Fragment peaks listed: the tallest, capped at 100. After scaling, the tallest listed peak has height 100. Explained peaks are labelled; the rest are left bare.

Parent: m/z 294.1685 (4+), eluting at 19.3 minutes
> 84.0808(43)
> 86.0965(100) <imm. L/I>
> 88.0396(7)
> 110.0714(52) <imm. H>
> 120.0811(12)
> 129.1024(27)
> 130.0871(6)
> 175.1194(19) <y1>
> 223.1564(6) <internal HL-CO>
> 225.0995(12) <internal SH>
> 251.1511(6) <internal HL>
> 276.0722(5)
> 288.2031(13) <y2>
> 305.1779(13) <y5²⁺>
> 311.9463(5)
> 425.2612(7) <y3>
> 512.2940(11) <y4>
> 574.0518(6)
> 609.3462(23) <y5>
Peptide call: INSHLPSHIR, high
Calculated monoisotopic mass: 1172.6414 Da
Backbone bonds with an ion: 5 of 9
Observed mass: 1172.645 Da
Order not shown by the fragments: I1-L5

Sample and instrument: Proteolytic enzyme: trypsin. What were the spectra measured on? Q Exactive.